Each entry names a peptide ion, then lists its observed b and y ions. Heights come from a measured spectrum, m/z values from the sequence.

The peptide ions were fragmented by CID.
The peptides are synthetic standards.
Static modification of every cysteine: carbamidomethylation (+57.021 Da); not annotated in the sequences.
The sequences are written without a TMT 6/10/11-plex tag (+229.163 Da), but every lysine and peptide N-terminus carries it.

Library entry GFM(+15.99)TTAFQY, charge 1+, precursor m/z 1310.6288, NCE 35
1129.55 [100] [b8]
1001.50 [70] [b7]
854.43 [47] [b6]
783.39 [22] [b5]
682.34 [9] [b4]
434.26 [8] [b2]
581.30 [7] [b3]

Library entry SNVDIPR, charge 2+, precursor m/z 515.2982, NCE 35
645.34 [100] [b4]
385.26 [87] [y3]
758.42 [12] [b5]
175.12 [8] [y1]
272.17 [5] [y2]
431.25 [2] [b2]
500.28 [2] [y4]
530.31 [2] [b3]
713.39 [2] [y6]
855.48 [2] [b6]
317.20 [1] [b1]

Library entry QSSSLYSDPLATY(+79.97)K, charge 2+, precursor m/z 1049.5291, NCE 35
1001.53 [100] [y6]
1097.53 [91] [b8]
895.47 [11] [b6]
732.41 [9] [b5]
791.39 [9] [y4]
619.31 [8] [y2]
720.35 [8] [y3]
982.50 [8] [b7]
1203.59 [7] [y8]
376.28 [6] [y1]
1307.67 [6] [b10]
1366.65 [6] [y9]
904.47 [5] [y5]
1378.71 [5] [b11]
1116.55 [4] [y7]
358.23 [3] [b1]
532.29 [3] [b3]
1479.73 [3] [y10]
445.26 [2] [b2]
1722.78 [2] [b13]
1740.83 [2] [y13]
870.92 [1] [y13++]
1194.58 [1] [b9]
1566.77 [1] [y11]

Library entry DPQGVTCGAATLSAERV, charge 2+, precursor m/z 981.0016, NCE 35
1616.81 [100] [y16]
345.20 [46] [b1]
1235.60 [38] [y12]
922.46 [31] [b16++]
726.40 [25] [b5]
808.91 [24] [y16++]
1391.69 [20] [y14]
627.33 [13] [b4]
1134.56 [13] [y11]
846.47 [11] [y8]
570.31 [10] [b3]
1115.54 [10] [b9]
775.43 [9] [y7]
1186.57 [9] [b10]
561.30 [8] [y5]
827.45 [8] [b6]
917.51 [7] [y9]
1287.62 [7] [b11]
1334.67 [7] [y13]
674.38 [5] [y6]
1044.50 [5] [b8]
1400.70 [5] [b12]
1687.82 [5] [b15]
442.25 [2] [b2]
474.27 [2] [y4]
974.53 [2] [y10]
987.48 [2] [b7]
1487.74 [2] [b13]
1519.75 [2] [y15]
403.23 [1] [y3]
459.26 [1] [y9++]
696.35 [1] [y14++]
760.38 [1] [y15++]

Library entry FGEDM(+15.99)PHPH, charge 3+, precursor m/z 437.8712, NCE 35
487.24 [100] [y4]
678.33 [83] [b4]
253.13 [49] [y2]
317.64 [44] [y5++]
563.30 [39] [b3]
244.12 [29] [y4++]
375.16 [27] [y6++]
530.24 [24] [b7++]
377.24 [17] [b1]
825.37 [12] [b5]
390.19 [10] [y3]
578.77 [10] [b8++]
156.08 [5] [y1]
634.28 [2] [y5]

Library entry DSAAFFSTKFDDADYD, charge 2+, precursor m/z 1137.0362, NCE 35
988.99 [100] [b14++]
895.95 [94] [b12++]
838.44 [47] [b11++]
1070.52 [25] [b15++]
931.47 [13] [b13++]
721.37 [11] [b5]
1699.77 [10] [y12]
1928.88 [10] [y15]
574.30 [9] [b4]
868.44 [9] [b6]
1405.63 [9] [y10]
1552.70 [9] [y11]
780.93 [8] [b10++]
955.47 [7] [b7]
1056.52 [7] [b8]
503.27 [6] [b3]
707.39 [5] [b9++]
1217.55 [5] [y8]
1770.81 [5] [y13]
1318.60 [4] [y9]
1413.78 [4] [b9]
345.20 [3] [b1]
860.29 [3] [y7]
921.43 [3] [y14++]
432.23 [2] [b2]
850.39 [2] [y12++]
964.94 [2] [y15++]
1841.84 [2] [y14]
885.91 [1] [y13++]
1560.85 [1] [b10]
1675.87 [1] [b11]

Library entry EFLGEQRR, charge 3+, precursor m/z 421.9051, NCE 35
230.14 [100] [y3++]
506.28 [54] [b2]
805.43 [41] [b5]
545.30 [37] [b7++]
453.25 [26] [y7++]
175.12 [23] [y1]
619.37 [17] [b3]
359.21 [15] [b1]
676.39 [15] [b4]
323.17 [4] [y5++]
331.22 [4] [y2]
379.72 [4] [y6++]
459.28 [3] [y3]
294.66 [2] [y4++]
645.34 [2] [y5]
933.49 [2] [b6]